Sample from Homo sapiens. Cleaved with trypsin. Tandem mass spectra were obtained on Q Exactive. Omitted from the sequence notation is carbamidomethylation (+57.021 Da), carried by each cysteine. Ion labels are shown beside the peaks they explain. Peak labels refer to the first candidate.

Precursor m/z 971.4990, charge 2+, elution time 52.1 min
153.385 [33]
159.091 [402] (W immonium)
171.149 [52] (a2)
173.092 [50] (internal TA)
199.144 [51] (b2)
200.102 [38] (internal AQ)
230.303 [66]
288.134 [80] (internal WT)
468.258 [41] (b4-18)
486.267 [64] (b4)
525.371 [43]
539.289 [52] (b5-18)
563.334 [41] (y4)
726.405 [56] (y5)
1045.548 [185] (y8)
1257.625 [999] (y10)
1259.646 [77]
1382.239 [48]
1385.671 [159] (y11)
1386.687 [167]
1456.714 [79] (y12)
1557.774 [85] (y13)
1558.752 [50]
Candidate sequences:
* VVWTAQPDTFAYFQLR: almost certain, 99%
Mods: none | Error: +2.6 ppm | Backbone bonds with an ion: 8 of 15 | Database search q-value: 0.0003 | Source protein: Tenascin-X (TNXB, P22105) | Taxon: Homo sapiens | Observed mass: 1940.983 Da | Stretches of unproven order: P7-D8, T9-A11, F13-R16